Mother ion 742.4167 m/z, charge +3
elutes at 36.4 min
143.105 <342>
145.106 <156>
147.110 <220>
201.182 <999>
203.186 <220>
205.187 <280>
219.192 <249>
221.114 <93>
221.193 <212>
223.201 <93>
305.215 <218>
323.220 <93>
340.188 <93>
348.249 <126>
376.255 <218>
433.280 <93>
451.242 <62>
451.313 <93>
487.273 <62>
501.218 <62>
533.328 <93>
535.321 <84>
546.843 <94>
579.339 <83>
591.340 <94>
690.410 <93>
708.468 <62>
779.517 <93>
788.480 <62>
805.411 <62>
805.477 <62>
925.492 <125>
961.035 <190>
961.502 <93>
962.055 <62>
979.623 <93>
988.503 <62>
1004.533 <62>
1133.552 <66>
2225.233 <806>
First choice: (itraq8)-AGTGVDNVDLEAATRK(itraq8)
Confidence: very high, 99%
Chemical formula: C80[13C]14H161N27[15N]2O32; Monoisotopic mass: 2224.2273 Da; Precursor error: +0.4 ppm; Cleavages seen: 8 of 15; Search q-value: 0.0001; Protein: D-3-phosphoglycerate dehydrogenase (PHGDH, O43175); Location: 76-91; Observed mass: 2224.228 Da; Stretches of unproven order: T3-G4, D6-D9, L10-A12, T14-R15
Peak labels:
143.105 <342> "n/a"
145.106 <156> "n/a"
147.110 <220> "n/a"
201.182 <999> "n/a"
203.186 <220> "n/a"
205.187 <280> "n/a"
219.192 <249> "n/a"
221.114 <93> "n/a"
221.193 <212> "n/a"
223.201 <93> "n/a"
305.215 <218> "whole tag"
323.220 <93> "n/a"
340.188 <93> "n/a"
348.249 <126> "a1"
376.255 <218> "b1"
433.280 <93> "b2"
451.242 <62> "n/a"
451.313 <93> "y1"
487.273 <62> "n/a"
501.218 <62> "n/a"
533.328 <93> "n/a"
535.321 <84> "n/a"
546.843 <94> "y7 2+"
579.339 <83> "n/a"
591.340 <94> "b4"
690.410 <93> "b5"
708.468 <62> "y3"
779.517 <93> "y4"
788.480 <62> "n/a"
805.411 <62> "n/a"
805.477 <62> "n/a"
925.492 <125> "y15 2+"
961.035 <190> "n/a"
961.502 <93> "n/a"
962.055 <62> "n/a"
979.623 <93> "n/a"
988.503 <62> "n/a"
1004.533 <62> "n/a"
1133.552 <66> "b9"
2225.233 <806> "parent"

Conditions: Species sampled: Homo sapiens. The proteins underwent trypsin digestion. Source instrument: TripleTOF 5600.